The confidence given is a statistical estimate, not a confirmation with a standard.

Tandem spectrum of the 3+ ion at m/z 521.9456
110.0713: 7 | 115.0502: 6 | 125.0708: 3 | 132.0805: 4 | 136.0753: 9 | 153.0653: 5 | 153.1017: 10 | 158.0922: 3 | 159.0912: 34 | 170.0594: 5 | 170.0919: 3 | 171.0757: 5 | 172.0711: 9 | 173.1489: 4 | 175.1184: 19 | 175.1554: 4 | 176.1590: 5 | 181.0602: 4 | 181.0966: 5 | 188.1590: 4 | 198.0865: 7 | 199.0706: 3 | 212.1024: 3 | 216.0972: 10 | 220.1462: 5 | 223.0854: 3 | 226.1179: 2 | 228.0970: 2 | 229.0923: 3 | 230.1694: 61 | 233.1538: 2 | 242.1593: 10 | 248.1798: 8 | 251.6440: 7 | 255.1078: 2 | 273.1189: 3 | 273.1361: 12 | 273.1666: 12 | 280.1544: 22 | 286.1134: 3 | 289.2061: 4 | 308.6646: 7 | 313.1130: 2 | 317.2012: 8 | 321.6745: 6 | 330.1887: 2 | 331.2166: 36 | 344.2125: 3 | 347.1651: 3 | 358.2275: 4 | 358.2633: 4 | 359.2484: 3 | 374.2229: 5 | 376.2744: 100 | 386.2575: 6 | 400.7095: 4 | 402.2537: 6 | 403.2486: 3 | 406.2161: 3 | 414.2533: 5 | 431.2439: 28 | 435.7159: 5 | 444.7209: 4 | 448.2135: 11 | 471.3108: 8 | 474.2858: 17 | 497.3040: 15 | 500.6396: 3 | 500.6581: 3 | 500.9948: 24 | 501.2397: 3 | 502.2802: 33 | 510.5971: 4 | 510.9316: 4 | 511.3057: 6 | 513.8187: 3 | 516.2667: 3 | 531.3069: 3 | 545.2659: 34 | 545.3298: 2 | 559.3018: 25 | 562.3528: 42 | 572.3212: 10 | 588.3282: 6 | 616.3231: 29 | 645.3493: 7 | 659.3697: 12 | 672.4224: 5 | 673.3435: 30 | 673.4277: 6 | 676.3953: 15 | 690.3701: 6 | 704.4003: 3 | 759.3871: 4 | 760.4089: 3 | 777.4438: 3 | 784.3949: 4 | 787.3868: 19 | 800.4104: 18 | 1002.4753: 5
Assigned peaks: 376.27 (y1 +K(tmt)), 562.35 (y2 +W), 676.40 (y3 +N), 777.44 (y4 +T), 317.20 (b1 +(tmt)-S), 374.22 (b2 +G), 431.24 (b3 +G), 502.28 (b4 +A), 559.30 (b5 +G), 616.32 (b6 +G), 673.34 (b7 +G), 787.39 (b8 +N), 1002.48 (b10 +TN), 358.26 (y1-H2O), 359.25 (y1-NH3), 545.33 (y2-NH3), 273.17 (y2-NH3 2+), 659.37 (y3-NH3), 330.19 (y3-NH3 2+), 760.41 (y4-NH3), 289.21 (a1), 403.25 (a3), 474.29 (a4), 531.31 (a5), 588.33 (a6), 645.35 (a7), 759.39 (a8), 516.27 (p-NH3 3+), 115.05 (int(GG)), 172.07 (int(GN)), 198.09 (int(NT-H2O)), 216.10 (int(NT)), 229.09 (int(GGN)), 255.11 (int(GNT-H2O)), 273.12 (int(GNT)), 286.11 (int(GGGN)), 159.09 (W immonium), 230.17 (intact tag)
Match: (tmt)-SGGAGGGNTNWK(tmt)
Reliability: almost certain
Could also be: none
Molecular formula: C61[13C]8H108N18[15N]2O21; Calculated monoisotopic mass: 1562.8207 Da; Share of listed intensity explained: 56%; Bonds covered: 11 of 11; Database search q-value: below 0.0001; Taxon: Mus musculus; Observed mass: 1562.815 Da

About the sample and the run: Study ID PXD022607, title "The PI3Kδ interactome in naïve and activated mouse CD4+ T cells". Taxonomy: Mus musculus. Sample details: material: CD4+ T cell blasts; extract: streptavidin affinity purification; mixed: p110δ-AviTag vs control pull-down, unstimulated vs TCR-stimulated. Proteins were cut into peptides with trypsin. The instrument was Q Exactive Plus, and the fragmentation method was HCD.